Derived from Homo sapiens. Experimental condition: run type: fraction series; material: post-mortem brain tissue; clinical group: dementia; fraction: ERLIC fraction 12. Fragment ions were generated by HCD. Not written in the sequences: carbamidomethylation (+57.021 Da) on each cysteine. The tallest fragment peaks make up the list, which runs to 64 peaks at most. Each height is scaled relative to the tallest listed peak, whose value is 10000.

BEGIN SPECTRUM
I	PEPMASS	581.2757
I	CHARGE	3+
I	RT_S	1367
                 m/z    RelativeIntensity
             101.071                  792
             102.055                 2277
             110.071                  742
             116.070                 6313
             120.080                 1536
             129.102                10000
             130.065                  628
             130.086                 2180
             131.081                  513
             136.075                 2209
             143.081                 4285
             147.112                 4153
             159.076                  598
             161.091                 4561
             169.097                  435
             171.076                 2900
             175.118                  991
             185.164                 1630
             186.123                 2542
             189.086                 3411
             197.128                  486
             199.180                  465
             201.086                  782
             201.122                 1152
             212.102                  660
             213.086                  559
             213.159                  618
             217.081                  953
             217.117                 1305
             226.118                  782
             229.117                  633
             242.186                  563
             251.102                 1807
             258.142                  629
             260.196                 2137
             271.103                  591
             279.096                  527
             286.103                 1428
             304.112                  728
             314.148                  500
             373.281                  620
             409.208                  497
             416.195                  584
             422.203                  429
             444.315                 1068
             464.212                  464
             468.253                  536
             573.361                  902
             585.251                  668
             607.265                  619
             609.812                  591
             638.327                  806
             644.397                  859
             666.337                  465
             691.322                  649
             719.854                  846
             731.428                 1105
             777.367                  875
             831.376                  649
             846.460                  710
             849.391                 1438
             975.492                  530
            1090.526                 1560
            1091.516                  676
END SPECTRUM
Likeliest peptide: STDYGKDEDSAEALLK
Confidence: 99%
Chemical formula: C73H116N18O31
Matched intensity: 54%
Backbone bonds with an ion: 14 of 15
Source protein: Spectrin alpha chain, non-erythrocytic 1 (SPTAN1, Q13813)
Fragment assignments: 147.112 y1, 260.196 y2, 373.281 y3, 444.315 y4, 573.361 y5, 644.397 y6, 731.428 y7, 846.460 y8, 975.492 y9, 1090.526 y10, 609.812 y11++, 638.327 y12++, 719.854 y13++, 777.367 y14++, 189.086 b2, 304.112 b3, 129.102 y1-H2O, 130.086 y1-NH3, 242.186 y2-H2O, 171.076 b2-H2O, 286.103 b3-H2O, 161.091 a2, 464.212 internal-DYGK, 102.055 imm. E, 136.075 imm. Y